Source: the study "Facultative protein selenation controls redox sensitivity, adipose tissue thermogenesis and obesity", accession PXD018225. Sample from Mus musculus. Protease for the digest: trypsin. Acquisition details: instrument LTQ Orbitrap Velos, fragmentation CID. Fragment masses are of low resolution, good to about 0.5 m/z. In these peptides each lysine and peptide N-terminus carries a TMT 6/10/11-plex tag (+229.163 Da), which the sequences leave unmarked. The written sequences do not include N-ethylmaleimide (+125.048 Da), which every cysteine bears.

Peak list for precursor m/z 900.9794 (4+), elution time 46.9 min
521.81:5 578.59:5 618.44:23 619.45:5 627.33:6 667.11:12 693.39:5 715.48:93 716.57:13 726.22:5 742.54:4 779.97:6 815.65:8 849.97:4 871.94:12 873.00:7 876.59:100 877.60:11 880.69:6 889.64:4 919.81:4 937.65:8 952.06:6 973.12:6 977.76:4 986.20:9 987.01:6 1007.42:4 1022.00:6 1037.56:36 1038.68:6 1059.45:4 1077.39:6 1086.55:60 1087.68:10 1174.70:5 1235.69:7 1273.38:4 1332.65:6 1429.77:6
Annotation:
* 1332.65 = y10
* 667.11 = y10 2+
* 1429.77 = y11 +P
* 715.48 = y11 2+
* 779.97 = y12 2+ +E
* 815.65 = y13 2+ +A
* 952.06 = y16 2+ +SAD
* 1059.45 = y18 2+ +SQ
* 627.33 = b7 2+
* 742.54 = b9 2+ +TE
* 849.97 = b11 2+ +SQ
* 986.20 = b14 2+ +SAD
* 1022.00 = b15 2+ +A
* 1086.55 = b16 2+ +E
* 578.59 = b7-H3PO4 2+
* 693.39 = b9-H3PO4 2+
* 937.65 = b14-H3PO4 2+
* 1037.56 = b16-H3PO4 2+
* 618.44 = y9 2+ or b7-H2O 2+
* 876.59 = precursor-H3PO4 4+
Candidate: SKGS[+79.9663]LEITESQSADAEPPPPPKPDLSR - low; else S[+79.9663]KGSLEITESQSADAEPPPPPKPDLSR - very low
Localization is not certain.
Measured neutral mass: 3599.888 Da